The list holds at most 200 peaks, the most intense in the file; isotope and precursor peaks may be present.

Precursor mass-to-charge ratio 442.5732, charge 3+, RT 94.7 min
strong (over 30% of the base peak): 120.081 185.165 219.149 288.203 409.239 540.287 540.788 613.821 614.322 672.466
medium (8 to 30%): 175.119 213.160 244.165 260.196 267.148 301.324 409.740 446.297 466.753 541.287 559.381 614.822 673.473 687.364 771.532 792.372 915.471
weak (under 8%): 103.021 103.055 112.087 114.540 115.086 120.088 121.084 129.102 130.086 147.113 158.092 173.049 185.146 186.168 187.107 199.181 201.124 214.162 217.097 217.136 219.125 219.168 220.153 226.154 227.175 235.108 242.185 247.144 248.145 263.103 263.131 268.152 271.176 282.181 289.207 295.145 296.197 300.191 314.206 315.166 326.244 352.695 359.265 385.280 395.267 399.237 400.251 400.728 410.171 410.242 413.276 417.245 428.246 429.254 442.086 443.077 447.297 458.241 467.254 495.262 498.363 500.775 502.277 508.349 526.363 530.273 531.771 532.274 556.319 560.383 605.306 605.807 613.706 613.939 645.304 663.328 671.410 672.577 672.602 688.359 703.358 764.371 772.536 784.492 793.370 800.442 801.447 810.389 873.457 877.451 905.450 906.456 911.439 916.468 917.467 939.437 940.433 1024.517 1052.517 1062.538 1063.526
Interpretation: VFFDLMREIR
P(correct): 0.99
Formula: C61H96N16O15S; Explained intensity: 65%; Neutral mass: 1324.698 Da
Annotation:
- 112.09: R-NH3 immonium
- 120.08: F immonium
- 121.08: F immonium isotope
- 158.09: y1-NH3
- 175.12: y1
- 219.15: a2
- 220.15: a2 isotope
- 235.11: int(FD-CO)
- 247.14: b2
- 248.15: b2 isotope
- 263.10: int(FD)
- 267.15: int(FF-CO)
- 268.15: int(FF-CO) isotope
- 271.18: y2-NH3
- 288.20: y2
- 289.21: y2 isotope
- 295.15: int(FF)
- 352.70: y5 2+
- 399.24: y3-H2O
- 400.73: y6-NH3 2+
- 409.24: y6 2+
- 409.74: y6 2+ isotope
- 410.17: int(FFD)
- 410.24: y6 2+ 2nd isotope
- 417.25: y3
- 458.24: y7-NH3 2+
- 466.75: y7 2+
- 467.25: y7 2+ isotope
- 530.27: int(LMRE)
- 531.77: y8-NH3 2+
- 532.27: y8-NH3 2+ isotope
- 540.29: y8 2+
- 540.79: y8 2+ isotope
- 541.29: y8 2+ 2nd isotope
- 556.32: y4-NH3
- 605.31: y9-NH3 2+
- 605.81: y9-NH3 2+ isotope
- 613.82: y9 2+
- 614.32: y9 2+ isotope
- 614.82: y9 2+ 2nd isotope
- 687.36: y5-NH3
- 800.44: y6-NH3
- 801.45: y6-NH3 isotope
- 915.47: y7-NH3
- 916.47: y7-NH3 isotope
- 917.47: y7-NH3 2nd isotope
- 1062.54: y8-NH3

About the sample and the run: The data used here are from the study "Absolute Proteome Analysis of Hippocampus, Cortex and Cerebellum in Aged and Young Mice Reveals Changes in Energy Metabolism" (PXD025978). Sample: Mus musculus. Sample details: strain: C57BL/10J; extract: SDS lysate, MED FASP LysC and trypsin digest. Protease used: trypsin. Instrument: Q Exactive HF; fragmentation: HCD.